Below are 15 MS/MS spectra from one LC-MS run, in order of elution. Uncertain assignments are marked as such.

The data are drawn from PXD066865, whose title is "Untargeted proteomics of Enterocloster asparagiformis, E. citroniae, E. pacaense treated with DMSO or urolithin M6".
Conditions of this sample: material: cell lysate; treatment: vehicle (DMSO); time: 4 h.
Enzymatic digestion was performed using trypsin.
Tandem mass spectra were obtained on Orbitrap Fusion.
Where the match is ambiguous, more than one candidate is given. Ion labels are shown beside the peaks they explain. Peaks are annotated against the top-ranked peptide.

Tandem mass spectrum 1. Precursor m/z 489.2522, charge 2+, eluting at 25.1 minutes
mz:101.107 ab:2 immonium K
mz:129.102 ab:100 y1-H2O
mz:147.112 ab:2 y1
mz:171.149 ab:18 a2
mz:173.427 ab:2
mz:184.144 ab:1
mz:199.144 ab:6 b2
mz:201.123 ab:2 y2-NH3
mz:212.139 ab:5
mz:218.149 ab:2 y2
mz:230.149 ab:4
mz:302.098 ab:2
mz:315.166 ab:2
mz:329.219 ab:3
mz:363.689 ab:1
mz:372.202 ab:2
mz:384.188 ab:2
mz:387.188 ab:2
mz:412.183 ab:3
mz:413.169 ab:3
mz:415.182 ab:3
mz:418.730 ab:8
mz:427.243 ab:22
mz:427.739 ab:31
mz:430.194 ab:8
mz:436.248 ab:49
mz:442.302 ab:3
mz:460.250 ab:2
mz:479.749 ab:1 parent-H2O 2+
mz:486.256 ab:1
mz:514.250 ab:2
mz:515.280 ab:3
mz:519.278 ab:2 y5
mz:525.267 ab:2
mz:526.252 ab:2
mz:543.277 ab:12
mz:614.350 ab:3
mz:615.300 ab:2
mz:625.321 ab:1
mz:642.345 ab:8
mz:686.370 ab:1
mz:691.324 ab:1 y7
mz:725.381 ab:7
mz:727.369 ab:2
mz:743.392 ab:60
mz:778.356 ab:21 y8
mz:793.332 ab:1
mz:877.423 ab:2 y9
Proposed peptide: VVSGDTAEAK selected as M+1 [90%]

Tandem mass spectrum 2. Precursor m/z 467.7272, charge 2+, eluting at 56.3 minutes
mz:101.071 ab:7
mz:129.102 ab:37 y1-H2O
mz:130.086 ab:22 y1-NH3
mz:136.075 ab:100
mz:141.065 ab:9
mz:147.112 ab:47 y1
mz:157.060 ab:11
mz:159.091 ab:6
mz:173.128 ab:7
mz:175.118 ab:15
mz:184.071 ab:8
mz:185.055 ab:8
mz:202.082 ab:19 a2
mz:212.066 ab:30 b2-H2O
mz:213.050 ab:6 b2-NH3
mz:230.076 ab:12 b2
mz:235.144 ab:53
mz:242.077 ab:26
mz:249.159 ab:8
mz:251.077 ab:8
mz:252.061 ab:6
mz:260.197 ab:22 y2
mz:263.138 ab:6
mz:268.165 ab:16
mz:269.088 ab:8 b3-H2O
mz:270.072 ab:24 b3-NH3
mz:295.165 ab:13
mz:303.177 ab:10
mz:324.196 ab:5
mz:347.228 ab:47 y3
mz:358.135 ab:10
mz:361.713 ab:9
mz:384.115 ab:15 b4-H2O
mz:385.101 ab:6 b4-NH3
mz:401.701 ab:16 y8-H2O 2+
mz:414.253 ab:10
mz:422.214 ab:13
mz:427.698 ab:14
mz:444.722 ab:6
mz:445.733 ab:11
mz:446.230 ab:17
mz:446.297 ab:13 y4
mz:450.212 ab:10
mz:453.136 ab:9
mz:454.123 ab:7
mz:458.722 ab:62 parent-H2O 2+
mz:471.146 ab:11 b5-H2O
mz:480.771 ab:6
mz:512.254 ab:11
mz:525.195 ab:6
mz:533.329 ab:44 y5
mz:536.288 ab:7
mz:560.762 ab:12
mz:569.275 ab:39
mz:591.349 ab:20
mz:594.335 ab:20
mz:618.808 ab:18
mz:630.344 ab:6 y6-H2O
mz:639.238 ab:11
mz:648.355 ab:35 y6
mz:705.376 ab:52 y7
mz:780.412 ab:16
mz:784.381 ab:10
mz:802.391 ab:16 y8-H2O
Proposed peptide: NS(fo)GDSVSLK [55%]; or (fo)-NSGDSVSLK [30%]
The fragments leave the site open.

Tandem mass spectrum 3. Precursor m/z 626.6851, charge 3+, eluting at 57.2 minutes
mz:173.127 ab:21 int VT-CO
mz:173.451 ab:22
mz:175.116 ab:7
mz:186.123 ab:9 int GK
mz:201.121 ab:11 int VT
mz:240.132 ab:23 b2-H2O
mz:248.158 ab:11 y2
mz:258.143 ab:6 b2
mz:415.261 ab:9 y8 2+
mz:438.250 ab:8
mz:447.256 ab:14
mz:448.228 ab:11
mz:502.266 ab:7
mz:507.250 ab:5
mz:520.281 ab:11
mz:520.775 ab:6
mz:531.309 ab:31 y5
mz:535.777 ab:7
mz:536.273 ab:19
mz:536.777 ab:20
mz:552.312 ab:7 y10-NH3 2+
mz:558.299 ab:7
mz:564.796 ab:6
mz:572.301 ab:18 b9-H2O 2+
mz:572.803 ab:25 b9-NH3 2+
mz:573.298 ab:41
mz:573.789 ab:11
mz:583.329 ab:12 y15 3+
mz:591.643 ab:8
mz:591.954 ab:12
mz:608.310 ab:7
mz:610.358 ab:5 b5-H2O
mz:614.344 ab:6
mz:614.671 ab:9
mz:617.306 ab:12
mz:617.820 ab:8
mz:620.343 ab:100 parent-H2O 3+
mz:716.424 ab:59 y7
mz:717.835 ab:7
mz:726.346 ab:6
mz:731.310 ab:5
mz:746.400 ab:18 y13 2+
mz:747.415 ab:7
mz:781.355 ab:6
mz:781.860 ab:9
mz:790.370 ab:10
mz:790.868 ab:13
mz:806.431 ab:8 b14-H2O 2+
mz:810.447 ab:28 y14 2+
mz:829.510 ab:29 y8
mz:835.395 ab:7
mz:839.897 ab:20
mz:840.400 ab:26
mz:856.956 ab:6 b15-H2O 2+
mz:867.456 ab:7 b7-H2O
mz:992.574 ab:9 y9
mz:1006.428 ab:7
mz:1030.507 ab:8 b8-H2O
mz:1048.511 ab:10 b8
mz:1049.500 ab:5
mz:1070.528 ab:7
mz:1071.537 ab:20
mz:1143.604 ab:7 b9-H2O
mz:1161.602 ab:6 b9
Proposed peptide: EKKELEQYIGKPSVTK selected as M+1 [90%]

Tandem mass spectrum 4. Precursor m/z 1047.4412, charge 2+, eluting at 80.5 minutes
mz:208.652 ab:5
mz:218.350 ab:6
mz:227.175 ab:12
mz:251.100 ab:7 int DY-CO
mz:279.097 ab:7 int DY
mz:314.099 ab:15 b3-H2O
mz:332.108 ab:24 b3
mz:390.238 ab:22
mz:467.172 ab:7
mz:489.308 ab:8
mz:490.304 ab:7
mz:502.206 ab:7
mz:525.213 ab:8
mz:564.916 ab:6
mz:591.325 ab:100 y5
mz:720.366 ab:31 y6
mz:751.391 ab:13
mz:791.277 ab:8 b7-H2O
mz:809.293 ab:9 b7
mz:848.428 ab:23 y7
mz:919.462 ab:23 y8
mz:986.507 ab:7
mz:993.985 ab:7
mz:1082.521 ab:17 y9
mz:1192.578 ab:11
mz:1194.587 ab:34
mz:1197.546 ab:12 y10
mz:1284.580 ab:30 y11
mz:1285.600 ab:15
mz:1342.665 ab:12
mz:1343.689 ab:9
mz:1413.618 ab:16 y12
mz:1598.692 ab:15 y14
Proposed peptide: DTDYGQESDYAQEPGYVR selected as M+1 [99%]

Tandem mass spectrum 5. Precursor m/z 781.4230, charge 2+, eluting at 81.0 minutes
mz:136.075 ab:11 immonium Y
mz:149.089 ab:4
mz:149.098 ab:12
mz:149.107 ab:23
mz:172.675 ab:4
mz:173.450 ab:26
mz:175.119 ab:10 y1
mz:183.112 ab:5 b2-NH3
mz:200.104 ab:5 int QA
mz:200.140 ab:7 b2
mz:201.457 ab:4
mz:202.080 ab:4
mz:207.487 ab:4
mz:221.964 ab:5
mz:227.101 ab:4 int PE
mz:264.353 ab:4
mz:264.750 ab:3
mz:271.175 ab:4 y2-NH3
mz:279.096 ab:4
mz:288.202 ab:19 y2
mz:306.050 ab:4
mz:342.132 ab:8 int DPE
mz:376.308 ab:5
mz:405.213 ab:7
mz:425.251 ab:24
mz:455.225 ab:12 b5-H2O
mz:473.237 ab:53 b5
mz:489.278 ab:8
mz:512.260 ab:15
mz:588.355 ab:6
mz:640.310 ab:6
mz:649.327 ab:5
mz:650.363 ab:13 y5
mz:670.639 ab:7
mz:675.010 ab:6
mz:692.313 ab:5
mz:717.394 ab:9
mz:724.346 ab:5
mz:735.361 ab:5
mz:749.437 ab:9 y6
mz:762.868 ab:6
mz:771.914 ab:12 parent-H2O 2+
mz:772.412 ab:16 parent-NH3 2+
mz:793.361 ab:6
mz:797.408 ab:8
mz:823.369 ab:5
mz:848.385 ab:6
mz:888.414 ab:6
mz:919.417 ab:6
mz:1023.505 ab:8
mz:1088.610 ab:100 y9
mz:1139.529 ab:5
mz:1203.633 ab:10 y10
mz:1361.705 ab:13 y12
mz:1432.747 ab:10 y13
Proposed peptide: KAGTDPELVYQAIR selected as M+1 [99%]

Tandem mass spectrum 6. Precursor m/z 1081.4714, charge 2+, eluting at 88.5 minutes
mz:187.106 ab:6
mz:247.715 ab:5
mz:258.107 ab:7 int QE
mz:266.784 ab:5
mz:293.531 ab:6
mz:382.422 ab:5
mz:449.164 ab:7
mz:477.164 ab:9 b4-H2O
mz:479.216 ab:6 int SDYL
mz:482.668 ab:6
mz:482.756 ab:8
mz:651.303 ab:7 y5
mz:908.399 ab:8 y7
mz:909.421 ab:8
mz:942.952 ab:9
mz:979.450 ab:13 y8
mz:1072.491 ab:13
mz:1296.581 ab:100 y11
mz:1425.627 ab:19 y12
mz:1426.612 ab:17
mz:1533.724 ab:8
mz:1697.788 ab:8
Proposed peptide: ESDYLQEPGYAQESEYPR selected as M+1 [90%]

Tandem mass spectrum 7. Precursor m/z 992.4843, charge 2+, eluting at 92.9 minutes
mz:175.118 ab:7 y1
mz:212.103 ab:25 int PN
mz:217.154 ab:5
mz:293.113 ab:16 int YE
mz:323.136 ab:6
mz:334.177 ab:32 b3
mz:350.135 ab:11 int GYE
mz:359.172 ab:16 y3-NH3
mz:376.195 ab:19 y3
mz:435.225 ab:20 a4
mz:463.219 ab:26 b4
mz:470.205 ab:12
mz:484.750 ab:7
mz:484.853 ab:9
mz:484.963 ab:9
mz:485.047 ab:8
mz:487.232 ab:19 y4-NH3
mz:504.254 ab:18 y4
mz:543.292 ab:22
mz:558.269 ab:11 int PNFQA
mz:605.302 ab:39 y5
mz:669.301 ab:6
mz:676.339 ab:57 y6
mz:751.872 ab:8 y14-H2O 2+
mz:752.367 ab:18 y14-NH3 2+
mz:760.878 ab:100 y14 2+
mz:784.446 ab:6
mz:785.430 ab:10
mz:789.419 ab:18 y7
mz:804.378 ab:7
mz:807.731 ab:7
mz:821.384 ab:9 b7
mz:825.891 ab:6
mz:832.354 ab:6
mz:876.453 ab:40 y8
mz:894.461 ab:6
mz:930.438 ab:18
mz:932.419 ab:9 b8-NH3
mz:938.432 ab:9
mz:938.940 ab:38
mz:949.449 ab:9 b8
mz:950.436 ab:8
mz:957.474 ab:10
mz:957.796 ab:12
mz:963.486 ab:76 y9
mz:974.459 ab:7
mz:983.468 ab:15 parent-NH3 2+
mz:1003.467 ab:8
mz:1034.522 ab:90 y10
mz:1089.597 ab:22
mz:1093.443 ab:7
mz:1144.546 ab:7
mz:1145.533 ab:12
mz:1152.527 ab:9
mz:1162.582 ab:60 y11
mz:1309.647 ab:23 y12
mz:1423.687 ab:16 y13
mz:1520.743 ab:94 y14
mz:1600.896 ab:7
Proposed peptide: LGYEPNFQASSLATQNSR selected as M+1 [99%]

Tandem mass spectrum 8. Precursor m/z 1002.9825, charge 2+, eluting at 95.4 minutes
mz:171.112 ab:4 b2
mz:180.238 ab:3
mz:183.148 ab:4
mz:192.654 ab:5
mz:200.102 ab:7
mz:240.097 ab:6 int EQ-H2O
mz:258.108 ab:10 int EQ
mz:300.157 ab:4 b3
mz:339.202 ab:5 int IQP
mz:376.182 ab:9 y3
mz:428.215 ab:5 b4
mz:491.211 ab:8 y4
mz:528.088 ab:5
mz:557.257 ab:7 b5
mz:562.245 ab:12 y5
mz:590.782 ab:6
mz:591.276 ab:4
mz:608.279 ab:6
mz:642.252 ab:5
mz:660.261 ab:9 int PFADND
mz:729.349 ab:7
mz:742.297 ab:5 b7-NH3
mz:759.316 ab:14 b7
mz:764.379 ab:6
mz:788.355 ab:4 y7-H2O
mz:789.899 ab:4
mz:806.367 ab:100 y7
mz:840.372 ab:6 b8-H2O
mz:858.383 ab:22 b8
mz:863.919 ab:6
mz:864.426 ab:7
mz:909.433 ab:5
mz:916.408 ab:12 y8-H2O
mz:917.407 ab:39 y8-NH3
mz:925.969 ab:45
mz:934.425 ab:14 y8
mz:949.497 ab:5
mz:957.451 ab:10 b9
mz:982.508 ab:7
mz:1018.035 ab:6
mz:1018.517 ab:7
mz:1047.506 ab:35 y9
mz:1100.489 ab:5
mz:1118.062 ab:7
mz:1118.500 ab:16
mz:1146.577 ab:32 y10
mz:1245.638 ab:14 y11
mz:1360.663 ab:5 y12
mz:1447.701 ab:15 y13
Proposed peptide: VAEQESDVVIQPFADNDK selected as M+1 [99%]

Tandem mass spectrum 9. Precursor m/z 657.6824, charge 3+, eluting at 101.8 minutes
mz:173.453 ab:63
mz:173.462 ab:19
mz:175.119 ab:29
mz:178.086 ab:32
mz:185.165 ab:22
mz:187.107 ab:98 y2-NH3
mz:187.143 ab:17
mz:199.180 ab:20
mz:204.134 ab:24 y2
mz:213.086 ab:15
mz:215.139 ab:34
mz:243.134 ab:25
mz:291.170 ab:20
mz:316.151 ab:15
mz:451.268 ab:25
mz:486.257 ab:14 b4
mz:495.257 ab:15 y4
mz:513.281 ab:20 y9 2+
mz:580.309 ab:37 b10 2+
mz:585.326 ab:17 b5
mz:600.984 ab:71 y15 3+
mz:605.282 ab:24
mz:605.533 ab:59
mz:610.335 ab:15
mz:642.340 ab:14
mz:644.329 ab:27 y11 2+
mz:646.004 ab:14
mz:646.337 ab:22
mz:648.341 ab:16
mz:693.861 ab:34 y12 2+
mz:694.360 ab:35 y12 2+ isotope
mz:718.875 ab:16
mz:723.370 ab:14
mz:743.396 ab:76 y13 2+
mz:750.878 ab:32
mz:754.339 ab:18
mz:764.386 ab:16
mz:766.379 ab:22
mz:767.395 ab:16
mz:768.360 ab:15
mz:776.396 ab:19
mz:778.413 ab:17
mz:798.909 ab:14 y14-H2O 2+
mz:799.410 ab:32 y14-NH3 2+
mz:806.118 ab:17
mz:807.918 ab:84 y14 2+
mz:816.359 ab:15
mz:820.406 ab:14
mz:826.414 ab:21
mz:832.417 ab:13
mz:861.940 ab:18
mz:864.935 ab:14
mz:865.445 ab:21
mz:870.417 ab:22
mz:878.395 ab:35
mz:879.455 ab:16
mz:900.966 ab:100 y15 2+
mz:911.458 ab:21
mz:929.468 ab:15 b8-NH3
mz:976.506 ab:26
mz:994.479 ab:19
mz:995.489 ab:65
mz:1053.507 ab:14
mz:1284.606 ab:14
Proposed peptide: GIK(cm)EVVFDRGGFIYQGK [75%]

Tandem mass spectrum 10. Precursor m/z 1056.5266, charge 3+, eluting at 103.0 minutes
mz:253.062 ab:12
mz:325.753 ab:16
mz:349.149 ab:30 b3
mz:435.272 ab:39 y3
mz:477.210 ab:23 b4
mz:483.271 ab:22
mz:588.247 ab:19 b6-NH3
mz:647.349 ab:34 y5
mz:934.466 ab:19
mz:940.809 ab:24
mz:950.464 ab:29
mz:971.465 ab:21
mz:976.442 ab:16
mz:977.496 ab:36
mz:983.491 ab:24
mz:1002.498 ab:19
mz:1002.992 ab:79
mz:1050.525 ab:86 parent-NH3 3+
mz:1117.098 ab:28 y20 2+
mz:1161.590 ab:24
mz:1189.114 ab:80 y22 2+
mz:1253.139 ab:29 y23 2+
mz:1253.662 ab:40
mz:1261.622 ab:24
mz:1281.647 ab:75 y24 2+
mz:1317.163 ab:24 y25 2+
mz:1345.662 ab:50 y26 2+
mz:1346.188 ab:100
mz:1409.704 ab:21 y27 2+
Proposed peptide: YGQQGAGQGSGTTFRPGANKESINIPDFLR selected as M+1 [90%]

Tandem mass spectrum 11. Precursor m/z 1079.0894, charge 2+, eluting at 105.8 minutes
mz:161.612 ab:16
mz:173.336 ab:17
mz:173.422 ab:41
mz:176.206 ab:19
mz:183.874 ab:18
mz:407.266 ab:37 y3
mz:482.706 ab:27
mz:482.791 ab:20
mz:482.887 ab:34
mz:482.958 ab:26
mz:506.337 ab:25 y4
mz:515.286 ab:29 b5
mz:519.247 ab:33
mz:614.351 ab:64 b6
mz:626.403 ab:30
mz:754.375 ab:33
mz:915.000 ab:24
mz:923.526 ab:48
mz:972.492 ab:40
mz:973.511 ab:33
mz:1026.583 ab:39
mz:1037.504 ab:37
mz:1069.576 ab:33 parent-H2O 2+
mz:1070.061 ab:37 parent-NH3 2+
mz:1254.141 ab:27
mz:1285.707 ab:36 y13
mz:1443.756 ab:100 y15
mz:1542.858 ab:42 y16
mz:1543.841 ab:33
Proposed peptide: VLSSQVVGTGGSGHEALAVFLK selected as M+1 [90%]

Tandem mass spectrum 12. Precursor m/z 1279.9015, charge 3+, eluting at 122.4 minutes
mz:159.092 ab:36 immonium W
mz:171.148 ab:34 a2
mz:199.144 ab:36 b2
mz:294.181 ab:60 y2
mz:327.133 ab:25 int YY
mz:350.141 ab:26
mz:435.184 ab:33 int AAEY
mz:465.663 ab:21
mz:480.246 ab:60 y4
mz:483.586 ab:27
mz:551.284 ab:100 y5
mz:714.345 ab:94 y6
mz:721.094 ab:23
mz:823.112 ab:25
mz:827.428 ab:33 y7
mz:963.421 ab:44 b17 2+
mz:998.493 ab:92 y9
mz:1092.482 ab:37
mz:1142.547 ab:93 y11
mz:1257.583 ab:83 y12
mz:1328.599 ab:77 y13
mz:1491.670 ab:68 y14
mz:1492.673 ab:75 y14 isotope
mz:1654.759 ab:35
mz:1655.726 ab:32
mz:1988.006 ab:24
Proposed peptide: VVAAEYLNEGKYNDDEDAWYYADGSGNLYAGEFK selected as M+1 [90%]

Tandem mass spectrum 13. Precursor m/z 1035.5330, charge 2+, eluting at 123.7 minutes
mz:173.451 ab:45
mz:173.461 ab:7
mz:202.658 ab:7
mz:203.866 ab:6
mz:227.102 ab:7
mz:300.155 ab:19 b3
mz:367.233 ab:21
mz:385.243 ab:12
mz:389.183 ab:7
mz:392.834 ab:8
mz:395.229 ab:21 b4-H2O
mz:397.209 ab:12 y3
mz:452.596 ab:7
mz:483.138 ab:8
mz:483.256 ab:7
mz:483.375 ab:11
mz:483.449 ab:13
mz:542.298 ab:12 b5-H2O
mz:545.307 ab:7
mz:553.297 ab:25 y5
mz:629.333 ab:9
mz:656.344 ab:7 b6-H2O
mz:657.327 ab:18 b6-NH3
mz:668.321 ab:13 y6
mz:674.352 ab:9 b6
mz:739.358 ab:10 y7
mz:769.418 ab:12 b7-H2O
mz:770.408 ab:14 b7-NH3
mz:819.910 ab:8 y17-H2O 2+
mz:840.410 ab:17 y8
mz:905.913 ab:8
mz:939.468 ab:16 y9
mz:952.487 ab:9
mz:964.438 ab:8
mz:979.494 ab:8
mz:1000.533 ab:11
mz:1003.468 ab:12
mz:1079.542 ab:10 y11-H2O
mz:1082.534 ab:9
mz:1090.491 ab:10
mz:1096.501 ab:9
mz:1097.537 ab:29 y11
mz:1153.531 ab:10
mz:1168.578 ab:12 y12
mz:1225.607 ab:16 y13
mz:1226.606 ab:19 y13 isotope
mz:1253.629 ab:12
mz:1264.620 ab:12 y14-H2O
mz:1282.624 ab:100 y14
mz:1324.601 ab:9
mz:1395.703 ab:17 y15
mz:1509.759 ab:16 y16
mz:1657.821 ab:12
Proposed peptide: EIGIFNIGGAGTVTADGVSYK selected as M+1 [99%]

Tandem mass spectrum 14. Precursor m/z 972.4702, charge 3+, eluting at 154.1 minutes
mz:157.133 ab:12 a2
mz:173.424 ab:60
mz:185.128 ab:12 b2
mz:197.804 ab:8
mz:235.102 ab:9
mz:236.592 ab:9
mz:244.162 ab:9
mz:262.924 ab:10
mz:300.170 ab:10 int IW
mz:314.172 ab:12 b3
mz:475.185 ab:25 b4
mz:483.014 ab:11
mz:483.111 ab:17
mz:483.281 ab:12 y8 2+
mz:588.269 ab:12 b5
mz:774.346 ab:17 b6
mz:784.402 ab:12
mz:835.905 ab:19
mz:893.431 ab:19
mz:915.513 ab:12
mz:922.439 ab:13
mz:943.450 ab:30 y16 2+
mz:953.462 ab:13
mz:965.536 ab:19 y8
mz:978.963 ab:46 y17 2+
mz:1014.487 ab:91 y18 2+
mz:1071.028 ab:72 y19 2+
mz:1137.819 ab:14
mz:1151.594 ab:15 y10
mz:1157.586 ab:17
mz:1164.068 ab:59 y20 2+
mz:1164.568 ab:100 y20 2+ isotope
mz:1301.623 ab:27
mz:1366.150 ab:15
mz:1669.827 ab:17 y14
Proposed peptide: IAEC[+58.0055]IWLAATDFENQADYIRGEVTK selected as M+1 [90%]

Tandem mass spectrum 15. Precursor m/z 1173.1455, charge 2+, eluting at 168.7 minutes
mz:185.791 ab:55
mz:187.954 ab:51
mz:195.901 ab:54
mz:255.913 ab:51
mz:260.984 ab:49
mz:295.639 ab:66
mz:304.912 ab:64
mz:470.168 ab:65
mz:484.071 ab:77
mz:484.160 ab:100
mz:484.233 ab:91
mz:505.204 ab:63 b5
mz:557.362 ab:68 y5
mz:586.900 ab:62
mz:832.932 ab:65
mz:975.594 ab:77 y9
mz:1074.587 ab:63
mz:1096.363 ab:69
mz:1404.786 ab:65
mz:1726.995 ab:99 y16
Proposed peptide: FGGQDLPIIAEDLGFLTPTVLK selected as M+1 [60%]